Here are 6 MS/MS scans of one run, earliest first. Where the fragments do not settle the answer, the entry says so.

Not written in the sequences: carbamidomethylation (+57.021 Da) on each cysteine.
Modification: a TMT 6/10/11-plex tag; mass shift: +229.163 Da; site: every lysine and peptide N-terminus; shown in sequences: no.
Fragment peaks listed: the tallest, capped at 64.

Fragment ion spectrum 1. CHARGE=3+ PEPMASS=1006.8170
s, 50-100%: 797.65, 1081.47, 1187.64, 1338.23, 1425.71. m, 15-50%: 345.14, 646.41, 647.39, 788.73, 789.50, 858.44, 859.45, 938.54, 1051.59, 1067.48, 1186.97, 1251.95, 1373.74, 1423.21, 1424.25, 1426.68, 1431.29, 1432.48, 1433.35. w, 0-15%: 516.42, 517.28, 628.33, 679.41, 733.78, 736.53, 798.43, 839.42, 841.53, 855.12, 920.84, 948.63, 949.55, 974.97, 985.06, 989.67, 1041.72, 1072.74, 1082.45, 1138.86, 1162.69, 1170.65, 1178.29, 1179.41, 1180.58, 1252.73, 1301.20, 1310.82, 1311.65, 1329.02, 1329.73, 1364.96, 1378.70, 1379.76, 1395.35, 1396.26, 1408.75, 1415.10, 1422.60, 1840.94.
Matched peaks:
ion	m/z
y4	517.28
y5 +E	646.41
y7 +PD	858.44
y9 +YK	1378.70
y10 2+ +S	733.78
y11 2+ +Q	797.65
y12 2+ +D	855.12
y13 2+ +M	920.84
y17 2+	1170.65
b1 +N(+0.98)	345.14
b3 +GN	516.42
b4 +Y	679.41
b5 +C	839.42
b6 +V	938.54
b7 +L	1051.59
b9 +QM	1310.82
b10 +D	1425.71
b14 2+	1081.47
b16 2+ +PD	1186.97
b20 2+	1422.60
y5-H2O	628.33
y7-NH3	841.53
b8-NH3	1162.69
b16-H2O 2+	1178.29
b17 2+ or y18 2+	1251.95
y5 isotope	647.39
y7 isotope	859.45
b9 isotope	1311.65
y9 isotope	1379.76
b10 isotope	1426.68
Call: N(+0.98)GNYCVLQMDQSYKPDENEVR (prob. 90%); or NGN(+0.98)YCVLQMDQSYKPDENEVR (prob. 5%)
The peaks do not settle the modification site.
Matched intensity: 49%; Observed mass: 3017.429 Da

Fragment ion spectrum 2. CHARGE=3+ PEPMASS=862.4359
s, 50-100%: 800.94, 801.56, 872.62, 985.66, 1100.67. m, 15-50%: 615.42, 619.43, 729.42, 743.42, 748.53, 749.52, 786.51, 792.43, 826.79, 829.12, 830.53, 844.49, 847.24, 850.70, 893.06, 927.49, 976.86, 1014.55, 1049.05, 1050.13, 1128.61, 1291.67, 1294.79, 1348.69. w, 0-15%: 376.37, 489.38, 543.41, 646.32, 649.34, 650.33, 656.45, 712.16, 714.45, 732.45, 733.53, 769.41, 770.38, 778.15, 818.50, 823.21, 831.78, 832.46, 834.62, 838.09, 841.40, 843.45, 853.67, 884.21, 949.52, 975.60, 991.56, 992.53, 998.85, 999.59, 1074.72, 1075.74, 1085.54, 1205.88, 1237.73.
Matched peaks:
ion	m/z
y5	615.42
y6 +V	714.45
y7 +S	801.56
y8 +A	872.62
y9 +L	985.66
y10 +D	1100.67
y11 +H	1237.73
y11 2+	619.43
y12 +G	1294.79
y13 2+ +Y	729.42
y14 2+ +N	786.51
b3 +NQA	543.41
b4 +L	656.45
b7 +NT(+27.99)D	1014.55
b8 +N	1128.61
b9 +Y	1291.67
b10 +G	1348.69
b11 2+ +H	743.42
b12 2+ +D	800.94
b14 2+ +LA	893.06
b17 2+ +SVQ	1050.13
b18 2+ +A	1085.54
b14-H2O 2+	884.21
b15-H2O 2+	927.49
Call: NQALNT(+27.99)DNYGHDLASVQALQR (prob. 85%)
Matched intensity: 53%; Observed mass: 2584.286 Da

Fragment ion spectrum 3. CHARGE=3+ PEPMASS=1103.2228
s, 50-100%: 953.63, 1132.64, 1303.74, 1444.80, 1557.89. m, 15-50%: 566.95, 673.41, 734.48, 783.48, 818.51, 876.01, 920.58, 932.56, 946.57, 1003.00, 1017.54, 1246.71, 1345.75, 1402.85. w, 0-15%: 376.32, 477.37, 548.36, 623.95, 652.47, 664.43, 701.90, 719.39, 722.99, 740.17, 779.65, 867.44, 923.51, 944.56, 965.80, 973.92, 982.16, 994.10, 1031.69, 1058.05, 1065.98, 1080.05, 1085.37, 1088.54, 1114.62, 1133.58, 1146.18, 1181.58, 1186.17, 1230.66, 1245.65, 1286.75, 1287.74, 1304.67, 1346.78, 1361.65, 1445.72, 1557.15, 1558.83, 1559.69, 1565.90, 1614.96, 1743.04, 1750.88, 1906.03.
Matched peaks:
ion	m/z
y1 +K	376.32
y2 +T	477.37
y3 +A	548.36
y5 +GE	734.48
y7 +GE	920.58
y9 +PD	1132.64
y9 2+	566.95
y11 +GN	1303.74
y11 2+	652.47
y12 +V	1402.85
y12 2+	701.90
y13 +Y	1565.90
y13 2+	783.48
y15 +GQ	1750.88
y15 2+	876.01
y16 2+ +L	932.56
y17 2+ +V	982.16
y20 2+ +NN(+0.98)V	1146.18
y21 2+ +A	1181.58
y22 2+ +Q	1245.65
b4	719.39
b5 +V	818.51
b6 +Q	946.57
b7 +A	1017.54
b10 +NN(+0.98)V	1345.75
b10 2+	673.41
b11 +V	1444.80
b11 2+	722.99
b12 +L	1557.89
b12 2+	779.65
b13 +G	1614.96
b14 +Q	1743.04
b15 +Y	1906.03
b15 2+	953.63
b16 2+ +V	1003.00
b18 2+ +GN	1088.54
y16-H2O 2+	923.51
b15-H2O 2+	944.56
b16-H2O 2+	994.10
y18 2+ or b17 2+	1031.69
b8-NH3 or y9-H2O	1114.62
y10 or b9	1246.71
y9 isotope	1133.58
y11 isotope	1304.67
b10 isotope	1346.78
b11 isotope	1445.72
b12 isotope	1558.83
Call: CISEVQANN(+0.98)VVLGQYVGNPDGEGEATK (prob. 70%); or CISEVQAN(+0.98)NVVLGQYVGNPDGEGEATK (prob. 25%)
The peaks do not settle the modification site.
Observed mass: 3306.647 Da

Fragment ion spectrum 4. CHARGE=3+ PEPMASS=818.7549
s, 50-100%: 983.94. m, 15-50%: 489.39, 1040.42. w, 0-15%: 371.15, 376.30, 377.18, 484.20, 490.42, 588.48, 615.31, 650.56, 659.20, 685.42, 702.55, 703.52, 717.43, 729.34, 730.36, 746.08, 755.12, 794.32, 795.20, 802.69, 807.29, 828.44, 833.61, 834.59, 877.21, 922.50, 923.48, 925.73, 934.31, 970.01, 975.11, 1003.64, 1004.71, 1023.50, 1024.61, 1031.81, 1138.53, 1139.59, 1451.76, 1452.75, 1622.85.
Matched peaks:
ion	m/z
y1 +K	376.30
y2 +L	489.39
y3 +V	588.48
y4 +N	702.55
y5 +M	833.61
y7 +GL	1003.64
y10 2+ +PSE	659.20
b6	922.50
b7 +T	1023.50
b8 +D	1138.53
b11 +PSE	1451.76
b12 2+ +G	755.12
b14 2+ +LM	877.21
b16 2+ +NV	983.94
b17 2+ +L	1040.42
b11-H2O 2+	717.43
y1 isotope	377.18
y2 isotope	490.42
y4 isotope	703.52
y5 isotope	834.59
b6 isotope	923.48
b7 isotope	1024.61
b8 isotope	1139.59
b11 isotope	1452.75
Call: PSYDTETDPSEGLMNVLK (prob. 99%)
Matched intensity: 87%; Observed mass: 2453.243 Da

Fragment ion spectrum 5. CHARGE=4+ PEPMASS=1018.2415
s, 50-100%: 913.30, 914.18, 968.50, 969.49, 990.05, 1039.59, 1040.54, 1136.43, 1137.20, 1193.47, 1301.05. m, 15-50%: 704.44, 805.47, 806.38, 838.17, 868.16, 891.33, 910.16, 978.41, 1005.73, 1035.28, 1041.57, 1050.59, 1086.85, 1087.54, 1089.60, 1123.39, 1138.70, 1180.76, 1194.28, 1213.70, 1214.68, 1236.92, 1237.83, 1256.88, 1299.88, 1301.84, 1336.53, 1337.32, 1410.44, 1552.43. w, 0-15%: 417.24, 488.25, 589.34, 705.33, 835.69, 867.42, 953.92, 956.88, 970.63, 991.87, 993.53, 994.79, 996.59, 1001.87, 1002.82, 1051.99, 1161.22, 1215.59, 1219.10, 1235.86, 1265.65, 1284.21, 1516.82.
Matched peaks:
ion	m/z
y3 +LER	417.24
y5 +GD	589.34
y6 +D	704.44
y7 +T	805.47
y8 +Y	968.50
y9 +A	1039.59
y10 +V	1138.70
y21 2+	1123.39
b8	1214.68
b15 2+	1005.73
b18 2+ +YVL	1193.47
b19 2+ +S	1236.92
b21 2+ +GA	1301.05
b22 2+ +A	1336.53
y24 3+ or a5	867.42
y6 isotope	705.33
y7 isotope	806.38
b8 isotope	1215.59
Call: QFCQ(+0.98)TVGYPCVVRPSYVLSGAAM(+15.99)NVAYTDGDLER (prob. 40%); or Q(+0.98)FCQTVGYPCVVRPSYVLSGAAM(+15.99)NVAYTDGDLER (prob. 20%); or QFCQTVGYPCVVRPSYVLSGAAM(+15.99)N(+0.98)VAYTDGDLER (prob. 10%); or QFCQTVGYPCVVRPSYVLSGAAM(+15.99)NVAYTDGDLER at M+1 (prob. 10%)
Observed mass: 4068.937 Da

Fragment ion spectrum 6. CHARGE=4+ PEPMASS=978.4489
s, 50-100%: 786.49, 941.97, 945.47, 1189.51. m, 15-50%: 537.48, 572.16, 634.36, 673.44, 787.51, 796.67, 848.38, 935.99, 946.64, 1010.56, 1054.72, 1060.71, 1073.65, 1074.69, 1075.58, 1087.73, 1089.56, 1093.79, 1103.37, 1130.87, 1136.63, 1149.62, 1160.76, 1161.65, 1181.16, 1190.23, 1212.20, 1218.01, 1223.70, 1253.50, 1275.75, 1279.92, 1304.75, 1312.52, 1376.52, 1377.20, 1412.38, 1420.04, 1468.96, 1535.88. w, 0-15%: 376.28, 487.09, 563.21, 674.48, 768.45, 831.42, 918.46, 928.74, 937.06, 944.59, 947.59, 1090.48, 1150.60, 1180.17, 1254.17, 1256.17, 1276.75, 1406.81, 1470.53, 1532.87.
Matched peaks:
ion	m/z
y5	634.36
y7 +DV	848.38
y9 +LQ(+0.98)	1090.48
y14 2+	945.47
y16 2+ +EE	1074.69
y17 2+ +G	1103.37
y19 2+ +GD	1189.51
y20 2+ +Q	1253.50
y22 2+ +DM	1376.52
y24 2+ +TS	1470.53
b4	673.44
b5 +L	786.49
b7 +WT	1073.65
b9 +SD	1275.75
b10 +M	1406.81
y19-H2O 2+	1180.17
b5-H2O	768.45
a6	944.59
y18 2+ or b8	1160.76
b4 isotope	674.48
b5 isotope	787.51
b9 isotope	1276.75
Call: DNLTLWTSDMQGDGEEQNKEALQ(+0.98)DVEDENQ (prob. 40%); or DNLTLWTSDMQGDGEEQN(+0.98)KEALQDVEDENQ (prob. 30%); or DNLTLWTSDMQGDGEEQNKEALQDVEDEN(+0.98)Q (prob. 5%); or DNLTLWTSDMQGDGEEQ(+0.98)NKEALQDVEDENQ (prob. 5%)
The peaks do not settle the modification site.
Observed mass: 3909.766 Da

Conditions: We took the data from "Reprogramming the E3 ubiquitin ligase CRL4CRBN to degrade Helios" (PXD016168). The biological source of the sample is Homo sapiens. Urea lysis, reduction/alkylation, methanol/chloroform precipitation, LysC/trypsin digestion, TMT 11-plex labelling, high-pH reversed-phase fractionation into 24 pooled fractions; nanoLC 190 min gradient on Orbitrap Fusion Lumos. Conditions of this sample: run type: fraction series; strain: Jurkat; material: cells; health: T-cell acute lymphoblastic leukemia cell line; time: 4 hours; tmt channels: vehicle (DMSO) x3, ALV1 1 µM, ALV2 1 µM; fraction: 14. The digestion used trypsin. MS2 spectra: CID, acquired on Orbitrap Fusion Lumos. Fragment masses are of low resolution, good to about 0.5 m/z.